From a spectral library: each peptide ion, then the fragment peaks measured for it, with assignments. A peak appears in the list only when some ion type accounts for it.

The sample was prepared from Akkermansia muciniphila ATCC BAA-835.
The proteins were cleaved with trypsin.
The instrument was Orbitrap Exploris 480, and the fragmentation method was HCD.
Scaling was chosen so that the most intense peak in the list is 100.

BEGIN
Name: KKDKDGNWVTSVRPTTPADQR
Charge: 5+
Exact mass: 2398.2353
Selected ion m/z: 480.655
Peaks
101.071   13.6 immonium Q;
129.102   57.9 b2++;
175.119   14.6 y1+;
293.651   56.8 y5++;
303.177   100.0 y2+;
418.204   46.3 y3+;
478.236   21.0 b8-NH3++;
486.748   59.2 b8++;
489.241   48.2 y4+;
527.768   13.6 b9-NH3++;
536.283   48.3 b9++;
571.642   17.4 b15+++;
586.295   42.5 y5+;
605.323   35.7 b16+++;
664.849   50.9 y12++
END
P(correct): 0.99

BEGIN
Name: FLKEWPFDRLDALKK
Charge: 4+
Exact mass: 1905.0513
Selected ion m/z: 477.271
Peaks
120.081   98.9 immonium F;
129.102   100.0 y1-H2O+;
130.086   12.0 y1-NH3+;
147.113   24.8 y1+;
159.092   17.2 immonium W;
233.165   30.6 a2+;
242.186   6.0 internal-LK;
261.160   5.9 b2+;
275.207   10.7 y2+;
352.691   8.4 b5++;
371.228   5.8 internal-LKE;
401.217   3.2 b6++;
401.568   32.6 y10+++;
422.276   4.4 y7++;
444.223   11.0 internal-KEW;
459.331   8.0 y4+;
479.787   17.1 y8++;
500.283   6.5 b4-H2O+;
518.299   17.2 b4+;
544.312   4.7 y9-H2O++;
549.306   16.2 y13+++;
553.321   59.3 y9++;
557.310   6.9 internal-LKEW;
587.001   9.0 y14+++;
592.841   7.6 y10-H2O++;
593.345   8.8 y10-H2O++ 13C;
601.848   77.8 y10++;
676.384   6.9 a5+;
694.885   14.3 y11++;
704.373   14.0 b5+;
744.369   11.2 internal-PFDRLD;
750.403   6.3 y12-H2O++;
759.410   24.2 y12++;
816.443   5.2 b13++
END
P(correct): 0.99

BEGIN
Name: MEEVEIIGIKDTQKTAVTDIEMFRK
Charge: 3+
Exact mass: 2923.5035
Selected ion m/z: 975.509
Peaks
104.053   20.1 immonium M;
129.102   50.4 y1-H2O+;
233.096   35.5 a2+;
261.090   62.1 b2+;
358.161   19.9 internal-EEV;
390.133   100.0 b3+;
489.202   39.8 b4+;
618.243   62.8 b5+;
710.356   22.0 y5+;
731.332   42.5 b6+;
823.449   29.2 y6+;
938.480   18.4 y7+;
956.006   23.4 y16++;
956.509   39.4 y16++ 13C;
969.829   29.8 precursor-NH3+++;
1039.525   64.3 y8+;
1041.069   60.4 y18++;
1097.611   45.1 y19++;
1138.593   35.3 y9+;
1154.158   30.7 y20++;
1209.631   31.9 y10+;
1210.640   37.6 y10+ 13C;
1218.646   26.4 y21++;
1310.670   49.7 y11+
END
P(correct): 0.99